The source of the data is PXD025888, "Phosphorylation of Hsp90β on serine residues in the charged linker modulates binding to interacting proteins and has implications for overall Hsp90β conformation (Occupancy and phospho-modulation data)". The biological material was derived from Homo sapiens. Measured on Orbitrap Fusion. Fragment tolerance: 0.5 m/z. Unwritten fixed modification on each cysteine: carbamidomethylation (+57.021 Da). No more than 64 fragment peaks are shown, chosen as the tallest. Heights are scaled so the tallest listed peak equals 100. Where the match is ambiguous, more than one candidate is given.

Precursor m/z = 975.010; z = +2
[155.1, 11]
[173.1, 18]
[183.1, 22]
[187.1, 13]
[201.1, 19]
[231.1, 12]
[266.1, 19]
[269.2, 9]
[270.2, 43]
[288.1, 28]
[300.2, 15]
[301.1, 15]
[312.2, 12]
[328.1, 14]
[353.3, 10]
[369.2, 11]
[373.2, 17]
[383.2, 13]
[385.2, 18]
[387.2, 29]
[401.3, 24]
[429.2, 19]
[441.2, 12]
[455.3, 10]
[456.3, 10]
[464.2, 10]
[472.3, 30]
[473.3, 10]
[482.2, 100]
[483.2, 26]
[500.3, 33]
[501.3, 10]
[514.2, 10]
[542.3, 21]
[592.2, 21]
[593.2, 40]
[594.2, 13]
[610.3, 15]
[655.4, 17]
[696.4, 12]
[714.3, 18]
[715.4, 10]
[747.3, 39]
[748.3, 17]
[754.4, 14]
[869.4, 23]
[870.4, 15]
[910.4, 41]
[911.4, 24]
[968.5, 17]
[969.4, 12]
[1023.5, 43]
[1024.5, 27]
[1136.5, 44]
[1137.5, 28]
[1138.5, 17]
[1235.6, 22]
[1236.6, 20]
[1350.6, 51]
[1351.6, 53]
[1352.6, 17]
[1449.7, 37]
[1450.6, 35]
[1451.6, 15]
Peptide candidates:
#1 VTEGLVDVILYHQPDDK(+8.01) | 99%
Modified residues: a heavy SILAC label on K17
Elemental formula: C81[13C]6H137N19[15N]2O29
Calculated monoisotopic mass: 1948.0033 Da
Explained intensity: 70%
Source protein: Heterogeneous nuclear ribonucleoprotein R (HNRNPR, O43390)
Species: Homo sapiens
Order not shown by the fragments: V1-T2, E3-G4
Fragment ions:
155.1: y1
173.1: a2
183.1: b2-18
201.1: b2
270.2: y2
312.2: b3-18
369.2: b4-18
385.2: y3
387.2: b4
464.2: y4-18
472.3: a5
482.2: y4
483.2: y4 13C
500.3: b5
501.3: b5 13C
592.2: y5-18
593.2: y5-17
594.2: y5-17 13C
610.3: y5
696.4: b7-18
714.3: b7
715.4: b7 13C
747.3: y6
748.3: y6 13C
910.4: y7
911.4: y7 13C
1023.5: y8
1024.5: y8 13C
1136.5: y9
1137.5: y9 13C
1235.6: y10
1236.6: y10 13C
1350.6: y11
1351.6: y11 13C
1449.7: y12
1450.6: y12 13C